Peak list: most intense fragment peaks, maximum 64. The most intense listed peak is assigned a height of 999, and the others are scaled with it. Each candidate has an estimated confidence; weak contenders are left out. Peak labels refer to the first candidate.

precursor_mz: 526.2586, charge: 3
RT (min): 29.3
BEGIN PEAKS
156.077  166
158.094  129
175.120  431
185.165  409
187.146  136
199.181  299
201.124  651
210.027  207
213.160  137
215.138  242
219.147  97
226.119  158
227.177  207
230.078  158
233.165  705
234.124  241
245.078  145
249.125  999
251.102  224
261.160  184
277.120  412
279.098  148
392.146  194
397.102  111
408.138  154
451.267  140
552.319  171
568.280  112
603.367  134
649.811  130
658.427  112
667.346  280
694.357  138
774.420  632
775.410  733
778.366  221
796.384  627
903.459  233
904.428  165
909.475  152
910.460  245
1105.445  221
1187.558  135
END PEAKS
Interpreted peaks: {"552.319": "y4", "667.346": "y5 +D", "796.384": "y6 +E", "909.475": "y7 +L", "1187.558": "y9 +DY", "261.160": "b2 +LF", "778.366": "y6-H2O", "649.811": "y10-H2O²⁺", "233.165": "a2", "392.146": "int FED", "408.138": "int EDY"}
Top hit: LFEDYLEDYNKK [99%]
Explained intensity: 26%
Bonds covered: 6 of 11
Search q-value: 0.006
Neutral mass: 1575.754 Da
Order taken from the database: L1-F2, D4-Y5, Y9-K12

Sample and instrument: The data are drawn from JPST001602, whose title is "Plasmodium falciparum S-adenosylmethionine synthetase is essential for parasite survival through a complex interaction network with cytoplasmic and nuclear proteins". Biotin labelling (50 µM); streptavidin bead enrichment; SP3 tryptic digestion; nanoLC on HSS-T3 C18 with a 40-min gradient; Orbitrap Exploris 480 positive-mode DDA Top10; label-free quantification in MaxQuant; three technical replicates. Sample conditions: organism: Plasmodium falciparum; strain: NF54; extract: streptavidin pull-down of biotinylated proteins; method: nanoLC-MS/MS Orbitrap Exploris 480 DDA positive mode. Cleavage enzyme: trypsin. Dissociation method: HCD.